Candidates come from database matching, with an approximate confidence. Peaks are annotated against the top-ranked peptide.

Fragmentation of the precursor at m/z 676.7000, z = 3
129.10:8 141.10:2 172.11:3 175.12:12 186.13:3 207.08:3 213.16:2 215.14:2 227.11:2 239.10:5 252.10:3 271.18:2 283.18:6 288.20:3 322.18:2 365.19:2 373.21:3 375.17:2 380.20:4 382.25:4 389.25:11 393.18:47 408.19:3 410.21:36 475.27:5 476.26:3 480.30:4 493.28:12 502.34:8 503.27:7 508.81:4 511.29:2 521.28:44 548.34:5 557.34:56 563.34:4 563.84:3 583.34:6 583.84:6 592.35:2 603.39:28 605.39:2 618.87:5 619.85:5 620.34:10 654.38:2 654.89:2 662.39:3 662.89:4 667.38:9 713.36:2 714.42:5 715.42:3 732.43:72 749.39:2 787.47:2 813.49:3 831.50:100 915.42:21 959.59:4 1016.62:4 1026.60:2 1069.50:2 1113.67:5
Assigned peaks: {"y1": 175.12, "y3-H2O^2": 186.13, "internal TL": 215.14, "y2-NH3": 271.18, "internal PGK": 283.18, "y2": 288.20, "internal PGKV": 382.25, "y3": 389.25, "y8^2": 480.30, "y4": 502.34, "y9^2": 508.81, "internal PGKVE": 511.29, "y10-H2O^2": 548.34, "y10^2": 557.34, "y5": 603.39, "y12-H2O^2": 662.39, "y12-NH3^2": 662.89, "b13^2": 713.36, "y6-H2O": 714.42, "y6": 732.43, "y7-H2O": 813.49, "y7": 831.50, "b8": 915.42, "y8": 959.59, "y9": 1016.62, "b10": 1069.50, "y10": 1113.67}
Sequences that fit:
* SDNDRVIDPGKVETLTIR, probability 99%
Calculated mass: 2027.0647 Da | Precursor error: +6.6 ppm | Intensity explained: 59% | Source protein: Toll-like receptor 2 (TLR2, O60603) | Protein positions: 298-315

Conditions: The sample was taken from Homo sapiens. Dissociation method: HCD.